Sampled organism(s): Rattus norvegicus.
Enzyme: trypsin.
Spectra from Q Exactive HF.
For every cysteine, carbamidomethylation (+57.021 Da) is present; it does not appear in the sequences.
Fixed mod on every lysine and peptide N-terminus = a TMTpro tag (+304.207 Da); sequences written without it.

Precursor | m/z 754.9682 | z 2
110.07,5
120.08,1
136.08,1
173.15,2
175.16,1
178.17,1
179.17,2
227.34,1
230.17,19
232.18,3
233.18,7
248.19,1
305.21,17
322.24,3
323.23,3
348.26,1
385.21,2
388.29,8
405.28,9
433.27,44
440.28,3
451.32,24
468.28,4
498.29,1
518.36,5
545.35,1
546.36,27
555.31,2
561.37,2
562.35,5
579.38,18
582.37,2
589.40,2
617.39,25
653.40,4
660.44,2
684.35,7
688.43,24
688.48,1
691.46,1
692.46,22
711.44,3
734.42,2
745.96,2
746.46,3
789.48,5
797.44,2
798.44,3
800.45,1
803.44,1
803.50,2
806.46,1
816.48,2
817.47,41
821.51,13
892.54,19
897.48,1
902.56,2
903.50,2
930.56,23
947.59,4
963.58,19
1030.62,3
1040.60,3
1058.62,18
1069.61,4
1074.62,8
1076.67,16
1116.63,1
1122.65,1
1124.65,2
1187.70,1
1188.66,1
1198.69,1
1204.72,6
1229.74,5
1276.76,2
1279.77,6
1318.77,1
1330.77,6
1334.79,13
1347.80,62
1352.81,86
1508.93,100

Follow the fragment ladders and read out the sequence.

The precursor is at m/z 754.9682, its charge is 2+, and its neutral mass is 1507.922 Da.

Start at 19.018 (water plus a proton) and follow the y series from the C-terminus:
y1 451.32: +432.30 = K(+304.21)
y2 579.38: +128.06 = Q
y3 692.46: +113.08 = L/I
y4 821.51: +129.05 = E
y5 892.54: +71.03 = A
y6 963.58: +71.04 = A
y7 1076.67: +113.09 = L/I
The last y ion falls 432.26 short of MH+, which corresponds to Q with the terminal +304.21

b series | from N-terminus | start H+ (1.007):
b1 433.27: +432.26 = Q with the terminal +304.21
b2 546.36: +113.09 = L/I
b3 617.39: +71.03 = A
b4 688.43: +71.04 = A
b5 817.47: +129.04 = E
b6 930.56: +113.09 = L/I
b7 1058.62: +128.06 = Q
Interval from the last b ion to the full peptide (MH+ less H2O): 432.30 = K(+304.21)

The match is QLAAELQK (calculated mass 1507.922 Da). Note that the steps do not separate L from I.

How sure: near certain
Peak assignments: intact tag 305.21; internal LAAE 385.21; a1 405.28; b1 433.27; y1 451.32; a2 518.36; b2 546.36; y2-H2O 561.37; y2-NH3 562.35; y2 579.38; a3 589.40; b3 617.39; a4 660.44; b4 688.43; y3 692.46; parent-H2O++ 745.96; parent-NH3++ 746.46; a5 789.48; b5-NH3 800.45; y4-H2O 803.50; b5 817.47; y4 821.51; y5 892.54; a6 902.56; b6 930.56; y6 963.58; a7 1030.62; b7-H2O 1040.60; b7 1058.62; y7 1076.67; parent 1508.93